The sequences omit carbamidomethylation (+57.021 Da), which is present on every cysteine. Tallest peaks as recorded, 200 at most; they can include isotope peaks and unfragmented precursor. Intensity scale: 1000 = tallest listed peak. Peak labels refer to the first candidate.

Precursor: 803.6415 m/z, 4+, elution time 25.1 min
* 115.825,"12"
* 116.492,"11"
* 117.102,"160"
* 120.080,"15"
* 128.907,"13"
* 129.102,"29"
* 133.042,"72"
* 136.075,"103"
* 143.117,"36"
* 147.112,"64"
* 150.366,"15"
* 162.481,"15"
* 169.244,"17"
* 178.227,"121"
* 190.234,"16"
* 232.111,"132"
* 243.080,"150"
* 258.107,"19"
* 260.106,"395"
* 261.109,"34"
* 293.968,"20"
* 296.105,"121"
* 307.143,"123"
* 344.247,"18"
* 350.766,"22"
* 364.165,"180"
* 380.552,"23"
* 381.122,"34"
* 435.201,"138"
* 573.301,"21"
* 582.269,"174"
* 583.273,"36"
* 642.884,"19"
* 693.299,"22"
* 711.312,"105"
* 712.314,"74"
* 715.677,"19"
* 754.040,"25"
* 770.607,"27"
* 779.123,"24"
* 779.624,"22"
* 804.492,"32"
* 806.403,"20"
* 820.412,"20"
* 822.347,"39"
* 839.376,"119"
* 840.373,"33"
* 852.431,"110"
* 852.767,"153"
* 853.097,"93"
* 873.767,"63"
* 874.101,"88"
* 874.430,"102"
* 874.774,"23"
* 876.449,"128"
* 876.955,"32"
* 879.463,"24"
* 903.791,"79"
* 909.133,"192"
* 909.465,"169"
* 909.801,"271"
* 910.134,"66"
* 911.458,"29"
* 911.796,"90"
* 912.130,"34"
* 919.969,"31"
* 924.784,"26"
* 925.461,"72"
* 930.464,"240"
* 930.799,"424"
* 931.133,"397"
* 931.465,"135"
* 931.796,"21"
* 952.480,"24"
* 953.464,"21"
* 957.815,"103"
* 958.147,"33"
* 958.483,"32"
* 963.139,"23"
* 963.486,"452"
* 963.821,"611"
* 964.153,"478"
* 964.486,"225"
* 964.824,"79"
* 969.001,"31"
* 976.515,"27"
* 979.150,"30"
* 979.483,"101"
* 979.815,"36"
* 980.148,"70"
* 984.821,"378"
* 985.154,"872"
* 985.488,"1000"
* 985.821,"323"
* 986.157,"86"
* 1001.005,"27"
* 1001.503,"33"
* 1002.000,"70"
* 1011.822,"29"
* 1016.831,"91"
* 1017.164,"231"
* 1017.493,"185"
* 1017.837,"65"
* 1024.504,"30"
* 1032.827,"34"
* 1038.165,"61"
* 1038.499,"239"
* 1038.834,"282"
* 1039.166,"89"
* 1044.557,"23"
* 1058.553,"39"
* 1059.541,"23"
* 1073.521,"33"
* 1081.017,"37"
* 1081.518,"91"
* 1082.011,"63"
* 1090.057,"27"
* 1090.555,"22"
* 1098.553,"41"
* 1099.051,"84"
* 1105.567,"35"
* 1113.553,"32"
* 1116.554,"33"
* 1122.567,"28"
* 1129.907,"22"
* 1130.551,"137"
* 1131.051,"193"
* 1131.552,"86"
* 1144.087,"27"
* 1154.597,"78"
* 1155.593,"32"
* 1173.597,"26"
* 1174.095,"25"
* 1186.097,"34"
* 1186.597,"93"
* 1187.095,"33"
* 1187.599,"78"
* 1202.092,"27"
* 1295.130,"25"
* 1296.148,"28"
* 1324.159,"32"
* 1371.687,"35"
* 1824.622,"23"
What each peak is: 147.112 y1; 307.143 y2; 364.165 y3; 435.201 y4; 582.269 y5; 711.312 y6; 839.376 y7; 873.767 y23+++; 911.458 y24+++; 930.464 y25+++; 984.821 y26+++; 1038.165 y27+++; 260.106 b2; 1073.521 b19++; 1130.551 b20++; 754.040 b20+++; 129.102 y1-H2O; 693.299 y6-H2O; 822.347 y7-NH3; 232.111 a2; 381.122 int(CYG); 120.080 immonium F; 133.042 immonium C(cam); 136.075 immonium Y; 261.109 b2 13C; 583.273 y5 13C; 712.314 y6 13C; 840.373 y7 13C; 874.101 y23+++ 13C; 874.430 y23+++ 13C2; 911.796 y24+++ 13C; 912.130 y24+++ 13C2; 930.799 y25+++ 13C; 931.133 y25+++ 13C2; 931.465 y25+++ 13C3; 985.154 y26+++ 13C; 985.488 y26+++ 13C2; 985.821 y26+++ 13C3; 1131.051 b20++ 13C; 1131.552 b20++ 13C2
Best hit: VCYGLGM[+15.9949]EHLREVRAVTSANIQEFAGCK 0.98
Theoretical neutral mass: 3210.5373 Da
Precursor error: -0.1 ppm
Matched intensity: 47%
Bonds covered: 14 of 27
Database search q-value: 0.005
Source protein: Receptor tyrosine-protein kinase erbB-2 (ERBB2, P04626)
Location: 341-368
Organism: Homo sapiens
Observed mass: 3210.537 Da
Residues the ladder does not order: G6-A19

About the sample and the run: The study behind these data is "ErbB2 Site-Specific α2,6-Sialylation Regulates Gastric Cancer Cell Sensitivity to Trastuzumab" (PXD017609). The sample material stems from Homo sapiens. The sample: material: ErbB2 immunoprecipitate, gel band. Protein digestion was performed with trypsin. Instrument: Orbitrap Fusion, HCD.